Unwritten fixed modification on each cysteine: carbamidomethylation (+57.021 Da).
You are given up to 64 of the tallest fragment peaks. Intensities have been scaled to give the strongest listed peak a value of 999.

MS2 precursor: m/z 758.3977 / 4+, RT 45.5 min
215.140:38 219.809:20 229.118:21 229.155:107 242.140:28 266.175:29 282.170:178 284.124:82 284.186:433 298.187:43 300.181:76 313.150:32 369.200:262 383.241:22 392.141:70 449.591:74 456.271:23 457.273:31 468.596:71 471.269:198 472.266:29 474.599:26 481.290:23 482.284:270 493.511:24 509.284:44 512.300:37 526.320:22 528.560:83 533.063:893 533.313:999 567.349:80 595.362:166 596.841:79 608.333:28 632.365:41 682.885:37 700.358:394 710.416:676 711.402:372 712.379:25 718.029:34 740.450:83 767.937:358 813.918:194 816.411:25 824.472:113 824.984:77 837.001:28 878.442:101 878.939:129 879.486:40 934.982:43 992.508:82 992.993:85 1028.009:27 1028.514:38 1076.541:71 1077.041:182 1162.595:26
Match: DIKPIPGGTPADLENLPGRVEFQDQAPR - 90%
Calculated monoisotopic mass: 3029.5570 Da; Matched intensity: 21%; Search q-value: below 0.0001; Residues whose order the peaks leave open: D1-I2, K3-I5, P6-T9, N15-L16, P17-D24, Q25-R28
Assignments:
471.269 → y4
700.358 → y12++
813.918 → y14++
878.442 → y15++
934.982 → y16++
992.508 → y17++
1028.009 → y18++
1076.541 → y19++
718.029 → y19+++
229.118 → b2
567.349 → b5
879.486 → b9
1162.595 → b12
878.939 → y15++ iso1
1028.514 → y18++ iso1
1077.041 → y19++ iso1

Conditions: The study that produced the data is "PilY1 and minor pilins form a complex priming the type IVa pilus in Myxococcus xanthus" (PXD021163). The sample comes from Myxococcus xanthus DK 1622. Sample details: strain: DK1622 derivative. The peptides come from proteins digested with trypsin. Measured on Q Exactive.